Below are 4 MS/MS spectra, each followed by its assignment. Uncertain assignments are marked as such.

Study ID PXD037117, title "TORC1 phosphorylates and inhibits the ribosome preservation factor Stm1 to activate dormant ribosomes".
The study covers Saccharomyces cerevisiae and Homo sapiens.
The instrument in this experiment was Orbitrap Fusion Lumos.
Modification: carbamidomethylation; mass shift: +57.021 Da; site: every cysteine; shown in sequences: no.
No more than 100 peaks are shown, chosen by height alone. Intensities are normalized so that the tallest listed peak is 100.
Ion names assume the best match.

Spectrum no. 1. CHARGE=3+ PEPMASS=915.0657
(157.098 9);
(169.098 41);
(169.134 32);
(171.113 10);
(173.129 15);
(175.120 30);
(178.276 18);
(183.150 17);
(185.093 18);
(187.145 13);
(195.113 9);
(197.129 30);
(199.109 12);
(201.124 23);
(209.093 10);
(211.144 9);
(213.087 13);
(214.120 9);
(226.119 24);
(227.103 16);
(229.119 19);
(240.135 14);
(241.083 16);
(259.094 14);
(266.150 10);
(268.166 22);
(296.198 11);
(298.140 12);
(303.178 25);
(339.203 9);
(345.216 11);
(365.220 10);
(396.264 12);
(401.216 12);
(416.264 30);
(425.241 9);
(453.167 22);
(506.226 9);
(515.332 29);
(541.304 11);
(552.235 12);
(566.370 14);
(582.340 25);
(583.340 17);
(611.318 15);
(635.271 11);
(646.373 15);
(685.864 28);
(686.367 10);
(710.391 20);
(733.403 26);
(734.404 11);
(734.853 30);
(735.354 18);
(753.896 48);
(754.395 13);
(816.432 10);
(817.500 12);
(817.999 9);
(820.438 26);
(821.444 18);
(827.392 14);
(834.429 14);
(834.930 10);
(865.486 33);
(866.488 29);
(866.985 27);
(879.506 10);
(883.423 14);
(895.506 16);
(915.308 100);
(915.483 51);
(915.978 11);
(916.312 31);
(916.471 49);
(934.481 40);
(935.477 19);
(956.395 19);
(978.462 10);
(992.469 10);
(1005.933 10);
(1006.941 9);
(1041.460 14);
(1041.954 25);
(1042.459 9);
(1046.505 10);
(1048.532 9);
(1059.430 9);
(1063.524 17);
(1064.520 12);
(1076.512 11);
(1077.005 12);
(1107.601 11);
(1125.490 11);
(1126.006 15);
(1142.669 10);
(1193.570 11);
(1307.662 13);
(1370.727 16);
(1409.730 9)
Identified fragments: none
Proposed sequence: none found

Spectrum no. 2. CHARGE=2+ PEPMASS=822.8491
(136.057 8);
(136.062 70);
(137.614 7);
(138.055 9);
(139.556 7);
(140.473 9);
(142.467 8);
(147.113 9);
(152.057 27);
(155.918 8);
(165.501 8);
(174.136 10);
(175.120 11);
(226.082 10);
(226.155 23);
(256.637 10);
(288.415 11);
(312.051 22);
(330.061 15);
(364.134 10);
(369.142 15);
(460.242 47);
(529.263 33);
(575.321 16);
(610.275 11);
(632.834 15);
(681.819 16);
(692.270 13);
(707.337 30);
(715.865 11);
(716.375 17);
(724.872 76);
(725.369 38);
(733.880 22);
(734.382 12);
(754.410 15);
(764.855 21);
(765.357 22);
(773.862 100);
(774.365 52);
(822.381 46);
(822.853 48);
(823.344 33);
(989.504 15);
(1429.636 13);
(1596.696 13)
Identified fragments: none
Proposed sequence: no confident match

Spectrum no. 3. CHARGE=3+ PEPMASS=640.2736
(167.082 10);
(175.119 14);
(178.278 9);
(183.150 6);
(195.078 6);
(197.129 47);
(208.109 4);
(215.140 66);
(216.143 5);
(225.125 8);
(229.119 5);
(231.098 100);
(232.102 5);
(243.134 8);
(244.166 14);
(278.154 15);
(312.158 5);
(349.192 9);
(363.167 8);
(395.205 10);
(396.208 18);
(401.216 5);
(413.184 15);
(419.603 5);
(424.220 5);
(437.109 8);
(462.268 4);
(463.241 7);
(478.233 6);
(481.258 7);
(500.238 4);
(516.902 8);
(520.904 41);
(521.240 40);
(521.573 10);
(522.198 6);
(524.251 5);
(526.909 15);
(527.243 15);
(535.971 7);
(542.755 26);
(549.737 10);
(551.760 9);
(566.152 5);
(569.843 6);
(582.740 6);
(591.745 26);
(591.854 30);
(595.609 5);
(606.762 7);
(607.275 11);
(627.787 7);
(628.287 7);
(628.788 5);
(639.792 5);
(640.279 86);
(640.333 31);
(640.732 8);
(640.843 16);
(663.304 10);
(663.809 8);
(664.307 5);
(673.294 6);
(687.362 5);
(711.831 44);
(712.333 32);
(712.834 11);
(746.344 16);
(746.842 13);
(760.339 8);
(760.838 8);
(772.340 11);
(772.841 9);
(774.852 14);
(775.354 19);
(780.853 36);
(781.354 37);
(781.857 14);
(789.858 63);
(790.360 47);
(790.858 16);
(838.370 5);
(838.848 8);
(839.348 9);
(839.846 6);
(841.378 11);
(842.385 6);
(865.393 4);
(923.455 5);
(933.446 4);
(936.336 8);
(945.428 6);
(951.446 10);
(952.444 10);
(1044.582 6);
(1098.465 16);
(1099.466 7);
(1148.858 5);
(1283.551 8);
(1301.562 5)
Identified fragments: 640.279: precursor(3+) | 215.140: a2 | 789.858: y14-98(2+) | 790.360: y14-98(2+) iso1 | 711.831: y12(2+) | 712.333: y12(2+) iso1 | 1098.465: y9 | 746.344: y13-98(2+) | 790.858: y14-98(2+) iso2 | 278.154: y2 | 746.842: y13-98(2+) iso1 | 607.275: y5 | 712.834: y12(2+) iso2 | 772.340: b14-98(2+) | 841.378: y7 | 663.304: y11(2+) | 549.737: y9(2+) | 772.841: b14-98(2+) iso1 | 349.192: y3 | 839.348: y14(2+) iso1 | 838.848: y14(2+) | 663.809: y11(2+) iso1 | 243.134: b2 | 225.125: b2-18 | 628.287: y10(2+) iso1 | 1099.466: y9 iso1 | 627.787: y10(2+) | 478.233: y4 | 842.385: y7 iso1 | 839.846: y14(2+) iso2 | 664.307: y11(2+) iso2 | 312.158: b3-18 | 216.143: a2 iso1 | 628.788: y10(2+) iso2
Proposed sequence: EISS[+79.9663]PARPCSFEEAMK (95%)
Mass error: -0.6 ppm
Share of listed intensity explained: 41%
Order not fixed by the main ion series: E1-I2, S3-S4, P8-C9, S10-F11, M15-K16

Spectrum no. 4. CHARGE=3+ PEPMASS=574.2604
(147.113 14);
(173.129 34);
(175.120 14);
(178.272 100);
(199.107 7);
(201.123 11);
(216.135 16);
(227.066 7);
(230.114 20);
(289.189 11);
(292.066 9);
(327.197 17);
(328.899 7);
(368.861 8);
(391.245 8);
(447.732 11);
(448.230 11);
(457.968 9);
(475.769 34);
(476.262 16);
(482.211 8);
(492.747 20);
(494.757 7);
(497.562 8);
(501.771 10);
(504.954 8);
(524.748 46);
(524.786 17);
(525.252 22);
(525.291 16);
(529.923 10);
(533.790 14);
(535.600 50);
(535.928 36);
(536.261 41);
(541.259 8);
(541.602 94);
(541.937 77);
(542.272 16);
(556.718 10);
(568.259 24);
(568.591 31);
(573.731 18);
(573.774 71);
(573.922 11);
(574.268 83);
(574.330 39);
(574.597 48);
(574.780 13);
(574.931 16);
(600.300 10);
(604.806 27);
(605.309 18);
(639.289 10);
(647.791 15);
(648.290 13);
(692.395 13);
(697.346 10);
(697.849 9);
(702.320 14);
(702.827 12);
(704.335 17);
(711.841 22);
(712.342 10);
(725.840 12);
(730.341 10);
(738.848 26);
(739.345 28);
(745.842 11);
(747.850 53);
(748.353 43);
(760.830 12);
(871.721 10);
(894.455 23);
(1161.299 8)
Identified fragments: 541.602: precursor-98(3+) | 574.268: precursor(3+) | 541.937: precursor-98(3+) iso1 | 747.850: y14-98(2+) | 574.597: precursor(3+) iso1 | 748.353: y14-98(2+) iso1 | 568.591: precursor-17(3+) | 739.345: b14-98(2+) iso1 | 738.848: b14-98(2+) | 568.259: precursor-18(3+) | 894.455: y8 | 704.335: y13-98(2+) | 574.931: precursor(3+) iso2 | 216.135: b2 | 542.272: precursor-98(3+) iso2 | 647.791: y12-98(2+) | 147.113: y1 | 692.395: y6 | 648.290: y12-98(2+) iso1 | 447.732: y8(2+) | 289.189: y5(2+) | 448.230: y8(2+) iso1 | 600.300: b6-98 | 199.107: b2-17
Proposed sequence: KSLS[+79.9663]DSESDDSKSKK (55%) or KSLSDS[+79.9663]ESDDSKSKK (40%)